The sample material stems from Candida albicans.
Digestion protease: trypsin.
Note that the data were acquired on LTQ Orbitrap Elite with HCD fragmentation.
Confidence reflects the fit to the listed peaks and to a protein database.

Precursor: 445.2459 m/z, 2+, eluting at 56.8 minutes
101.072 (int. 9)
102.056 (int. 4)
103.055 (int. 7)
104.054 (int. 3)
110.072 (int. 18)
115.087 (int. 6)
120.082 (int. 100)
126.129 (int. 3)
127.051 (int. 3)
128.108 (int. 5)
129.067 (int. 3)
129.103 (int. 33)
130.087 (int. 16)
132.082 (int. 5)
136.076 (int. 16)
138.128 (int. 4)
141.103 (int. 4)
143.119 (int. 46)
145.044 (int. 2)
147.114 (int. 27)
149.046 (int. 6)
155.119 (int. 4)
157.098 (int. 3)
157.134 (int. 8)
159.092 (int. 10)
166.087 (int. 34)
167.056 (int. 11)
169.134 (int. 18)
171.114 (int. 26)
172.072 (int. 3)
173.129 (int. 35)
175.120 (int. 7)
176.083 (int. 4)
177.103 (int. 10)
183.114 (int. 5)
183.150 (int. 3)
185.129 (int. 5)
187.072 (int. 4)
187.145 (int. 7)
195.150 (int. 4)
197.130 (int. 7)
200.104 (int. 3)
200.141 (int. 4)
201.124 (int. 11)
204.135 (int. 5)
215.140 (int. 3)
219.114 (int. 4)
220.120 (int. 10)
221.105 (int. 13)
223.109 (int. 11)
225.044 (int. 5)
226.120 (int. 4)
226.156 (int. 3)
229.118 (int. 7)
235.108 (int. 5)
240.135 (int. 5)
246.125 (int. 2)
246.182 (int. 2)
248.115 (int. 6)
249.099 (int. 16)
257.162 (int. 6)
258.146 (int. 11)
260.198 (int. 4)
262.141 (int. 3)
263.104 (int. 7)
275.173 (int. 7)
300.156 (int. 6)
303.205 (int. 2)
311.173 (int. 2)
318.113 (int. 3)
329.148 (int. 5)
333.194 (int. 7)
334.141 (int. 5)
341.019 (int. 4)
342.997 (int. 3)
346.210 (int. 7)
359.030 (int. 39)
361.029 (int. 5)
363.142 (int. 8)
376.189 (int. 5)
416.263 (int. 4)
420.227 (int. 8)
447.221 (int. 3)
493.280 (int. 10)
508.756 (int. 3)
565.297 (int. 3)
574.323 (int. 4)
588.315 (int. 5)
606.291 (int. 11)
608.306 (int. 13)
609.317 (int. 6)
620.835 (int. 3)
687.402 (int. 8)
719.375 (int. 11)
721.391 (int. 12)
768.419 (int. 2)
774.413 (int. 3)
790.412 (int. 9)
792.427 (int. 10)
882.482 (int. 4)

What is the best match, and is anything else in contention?
VALGESWK, confident, 99%

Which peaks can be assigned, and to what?
102.056 is Imm-E, 129.103 is y1-18, 130.087 is y1-17, 143.119 is a2, 147.114 is y1, 159.092 is Imm-W, 171.114 is b2, 333.194 is y2, 420.227 is y3, 606.291 is y5, 719.375 is y6, 790.412 is y7

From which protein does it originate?
Uncharacterized protein (EMF1, A0A1D8PQ33), residues 236 to 243.

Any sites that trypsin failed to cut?
It has none.